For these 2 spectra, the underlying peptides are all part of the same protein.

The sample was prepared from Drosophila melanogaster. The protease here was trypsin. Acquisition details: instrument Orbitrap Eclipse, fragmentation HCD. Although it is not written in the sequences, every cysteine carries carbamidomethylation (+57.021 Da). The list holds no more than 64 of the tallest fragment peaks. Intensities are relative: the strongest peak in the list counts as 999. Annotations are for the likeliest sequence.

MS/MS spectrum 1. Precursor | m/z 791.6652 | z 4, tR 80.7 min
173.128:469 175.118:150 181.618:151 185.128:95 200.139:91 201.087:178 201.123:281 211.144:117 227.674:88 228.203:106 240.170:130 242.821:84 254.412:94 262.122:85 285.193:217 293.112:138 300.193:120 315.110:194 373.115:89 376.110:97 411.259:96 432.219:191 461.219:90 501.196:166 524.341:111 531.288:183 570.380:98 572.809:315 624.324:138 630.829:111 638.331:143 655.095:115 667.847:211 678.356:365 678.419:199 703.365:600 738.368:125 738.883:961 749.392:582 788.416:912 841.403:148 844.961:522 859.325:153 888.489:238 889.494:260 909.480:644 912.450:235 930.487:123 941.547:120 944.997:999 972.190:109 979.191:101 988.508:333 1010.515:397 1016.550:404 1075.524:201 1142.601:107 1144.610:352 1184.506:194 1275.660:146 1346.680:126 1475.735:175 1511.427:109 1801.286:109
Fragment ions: y1 +R = 175.118 | y10++ = 624.324 | y11++ +S = 667.847 | y12++ +A = 703.365 | y13++ +A = 738.883 | y14++ +V = 788.416 | y15++ +L = 844.961 | y16++ +E = 909.480 | y17++ +A = 944.997 | y18++ +M = 1010.515 | y26+++ = 988.508 | b2 +SI = 201.123 | b3 +V = 300.193 | b5++ +LR = 285.193 | b8 +GFD = 888.489 | b9 +Q = 1016.550 | b10 +Q = 1144.610 | b10++ = 572.809 | b11 +M = 1275.660 | b11++ = 638.331 | b12 +A = 1346.680 | b13 +E = 1475.735 | b13++ = 738.368 | a2 = 173.128 | int(AE) = 201.087 | int(IP) = 211.144 | b8 13C = 889.494
Rank 1: SIVLRGFDQQMAELVAASMEERGIPFLR
Match confidence: 0.99
Next best: none

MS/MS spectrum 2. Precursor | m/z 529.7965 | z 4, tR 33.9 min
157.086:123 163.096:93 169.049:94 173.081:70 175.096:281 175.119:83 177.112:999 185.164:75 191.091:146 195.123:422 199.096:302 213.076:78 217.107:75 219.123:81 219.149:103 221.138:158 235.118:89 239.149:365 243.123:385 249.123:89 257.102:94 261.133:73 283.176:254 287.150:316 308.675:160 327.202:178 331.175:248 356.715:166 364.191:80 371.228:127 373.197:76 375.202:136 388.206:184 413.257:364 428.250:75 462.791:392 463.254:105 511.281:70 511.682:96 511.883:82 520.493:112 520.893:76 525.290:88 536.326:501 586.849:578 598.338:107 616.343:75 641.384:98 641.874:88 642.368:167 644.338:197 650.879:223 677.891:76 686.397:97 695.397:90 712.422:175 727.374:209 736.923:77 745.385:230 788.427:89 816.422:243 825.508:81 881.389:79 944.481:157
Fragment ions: y1 +R = 175.119 | y6 = 641.384 | y7 +A = 712.422 | y7++ = 356.715 | y8 +I = 825.508 | y8++ = 413.257 | y9++ +V = 462.791 | y10++ +F = 536.326 | y11++ +T = 586.849 | y12++ +Q = 650.879 | y13++ +A = 686.397 | y14++ +T = 736.923 | b6 = 644.338 | b7 +T = 745.385 | b7++ = 373.197 | b8 +A = 816.422 | b9 +Q = 944.481 | y7-NH3 = 695.397 | y12-H2O++ = 641.874 | y12-NH3++ = 642.368 | y13-NH3++ = 677.891 | b7-H2O = 727.374 | b7-H2O++ = 364.191 | a6 = 616.343 | a8 = 788.427 | prec-H2O++++ = 525.290 | int(TF) = 249.123
Rank 1: SGERTITAQTFVIAVGGRPR
Match confidence: 0.99
Next best: none

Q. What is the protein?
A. Thioredoxin reductase 1, mitochondrial (Trxr1, P91938).

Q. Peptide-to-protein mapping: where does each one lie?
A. SGERTITAQTFVIAVGGRPR (249-268), SIVLRGFDQQMAELVAASMEERGIPFLR (324-351).

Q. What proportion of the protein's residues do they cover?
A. 48 of its 596 residues (8%).